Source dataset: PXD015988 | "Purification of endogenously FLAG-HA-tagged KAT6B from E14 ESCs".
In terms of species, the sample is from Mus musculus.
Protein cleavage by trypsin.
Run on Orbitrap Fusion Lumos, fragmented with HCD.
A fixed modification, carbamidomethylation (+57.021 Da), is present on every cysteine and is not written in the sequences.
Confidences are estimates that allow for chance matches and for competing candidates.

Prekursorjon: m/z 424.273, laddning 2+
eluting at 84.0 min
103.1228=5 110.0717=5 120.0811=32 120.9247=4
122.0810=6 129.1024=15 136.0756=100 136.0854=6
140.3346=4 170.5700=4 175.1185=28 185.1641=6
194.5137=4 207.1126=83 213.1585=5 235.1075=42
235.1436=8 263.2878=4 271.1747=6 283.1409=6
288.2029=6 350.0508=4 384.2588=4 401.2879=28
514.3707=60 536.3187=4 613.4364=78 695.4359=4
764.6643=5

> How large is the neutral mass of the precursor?
Applying (m/z − 1.00728) × 2 yields 846.531 Da.

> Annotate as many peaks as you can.
y1 at 175.1185 | y2 at 288.2029 | y3 at 401.2879 | y4 at 514.3707 | y5 at 613.4364 | b2 at 235.1075 | y2-NH3 at 271.1747 | y3-NH3 at 384.2588 | a2 at 207.1126 | int VL-CO at 185.1641 | int VL at 213.1585 | Y immonium at 136.0756

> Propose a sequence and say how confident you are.
AYVLLLR
Match confidence: high

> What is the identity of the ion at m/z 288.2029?
It is y2 at m/z 288.2029: the last 2 residues (LR), charge 1+.

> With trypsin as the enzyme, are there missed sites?
No, none.